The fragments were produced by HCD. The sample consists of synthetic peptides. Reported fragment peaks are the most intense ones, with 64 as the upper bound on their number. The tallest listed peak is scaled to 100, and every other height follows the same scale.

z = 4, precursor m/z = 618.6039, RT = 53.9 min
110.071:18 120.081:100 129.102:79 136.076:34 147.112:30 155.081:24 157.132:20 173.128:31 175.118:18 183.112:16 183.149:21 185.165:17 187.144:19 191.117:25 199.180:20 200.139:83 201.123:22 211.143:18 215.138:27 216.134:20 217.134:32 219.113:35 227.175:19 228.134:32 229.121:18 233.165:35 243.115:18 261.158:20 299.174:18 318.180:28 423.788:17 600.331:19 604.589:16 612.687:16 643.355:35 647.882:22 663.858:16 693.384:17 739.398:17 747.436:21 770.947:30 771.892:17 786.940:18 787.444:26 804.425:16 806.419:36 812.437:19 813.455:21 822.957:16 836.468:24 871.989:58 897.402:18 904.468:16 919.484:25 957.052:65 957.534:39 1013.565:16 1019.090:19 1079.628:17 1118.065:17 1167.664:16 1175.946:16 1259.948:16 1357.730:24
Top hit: NLAFLGIAVSKPDLIIC(+57.02)LEKEK (very strong)
Mods: carbamidomethylation on C17
Formula: C113H191N27O32S
Precursor mass error: -0.2 ppm
Matched intensity: 41%
Precursor neutral mass: 2470.386 Da
Order not fixed by the main ion series: N1-L2, G6-I7, S10-K11, P12-I15, L18-E21
Labelled peaks: immonium F 120.081; y1-H2O 129.102; y1 147.112; a2 200.139; y5+++ 216.134; b2 228.134; b3 299.174; int FLG 318.180; y13++ 786.940; y13++ isotope 787.444; y6 806.419; y14++ 836.468; y15++ 871.989; y7 919.484; y17++ 957.052; y18++ 1013.565; y11 1357.730